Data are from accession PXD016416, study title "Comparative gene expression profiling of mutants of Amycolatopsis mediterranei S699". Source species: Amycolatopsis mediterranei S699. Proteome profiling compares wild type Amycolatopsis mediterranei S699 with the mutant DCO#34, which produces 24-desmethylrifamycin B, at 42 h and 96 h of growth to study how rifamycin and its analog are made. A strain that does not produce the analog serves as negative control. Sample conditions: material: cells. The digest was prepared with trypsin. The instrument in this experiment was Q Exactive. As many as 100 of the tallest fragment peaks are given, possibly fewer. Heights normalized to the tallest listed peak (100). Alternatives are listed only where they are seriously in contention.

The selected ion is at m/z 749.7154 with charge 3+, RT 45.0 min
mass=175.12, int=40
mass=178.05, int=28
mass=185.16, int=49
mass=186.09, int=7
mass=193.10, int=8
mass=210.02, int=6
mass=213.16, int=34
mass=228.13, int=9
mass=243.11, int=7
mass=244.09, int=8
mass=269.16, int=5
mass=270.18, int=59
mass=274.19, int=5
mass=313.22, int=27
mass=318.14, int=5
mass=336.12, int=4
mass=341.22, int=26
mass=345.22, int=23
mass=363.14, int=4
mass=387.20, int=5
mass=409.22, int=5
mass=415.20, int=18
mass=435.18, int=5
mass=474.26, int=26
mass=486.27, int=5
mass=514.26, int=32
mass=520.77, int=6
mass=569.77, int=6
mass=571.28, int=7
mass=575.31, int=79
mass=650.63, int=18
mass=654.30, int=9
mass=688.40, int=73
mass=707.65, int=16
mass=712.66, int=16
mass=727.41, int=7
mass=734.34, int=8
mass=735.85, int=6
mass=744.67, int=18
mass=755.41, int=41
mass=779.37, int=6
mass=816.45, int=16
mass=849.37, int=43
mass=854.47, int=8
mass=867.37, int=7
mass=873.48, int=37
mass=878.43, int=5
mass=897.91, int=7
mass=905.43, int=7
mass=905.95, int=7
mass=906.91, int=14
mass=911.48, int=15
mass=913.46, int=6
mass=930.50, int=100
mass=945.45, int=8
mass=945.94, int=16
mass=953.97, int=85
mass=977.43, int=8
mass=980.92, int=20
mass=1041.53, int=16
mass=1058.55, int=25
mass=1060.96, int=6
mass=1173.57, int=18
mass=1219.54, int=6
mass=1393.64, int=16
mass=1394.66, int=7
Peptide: LVGAPPGYVGYDQGGQLTEAVR
Match probability: 99%
Competing matches: none in contention
Elemental formula: C100H155N27O32
Precursor error: -3.9 ppm
Backbone bonds with an ion: 17 of 21
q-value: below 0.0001
Source protein: Chaperone protein ClpB (clpB, A0A9R0P8C6)
Protein's organism: Amycolatopsis mediterranei
Observed mass: 2246.124 Da
Identified fragments:
ion	m/z
y1	175.12
y2	274.19
y3	345.22
y4	474.26
y5	575.31
y6	688.40
y7	816.45
y8	873.48
y9	930.50
y10	1058.55
y11	1173.57
y17 2+	905.43
y18 2+	953.97
b2	213.16
b3	270.18
b4	341.22
b8	755.41
b9	854.47
y9-NH3	913.46
y10-NH3	1041.53
y10-H2O 2+	520.77
y18-NH3 2+	945.45
a2	185.16
a4	313.22
a8	727.41
QG internal	186.09
VGA internal	228.13
QGG internal	243.11
DQ internal	244.09
PGY internal	318.14
GYD internal	336.12
PPGY internal	415.20
VGYD internal	435.18
PPGYV internal	514.26
PPGYVG internal	571.28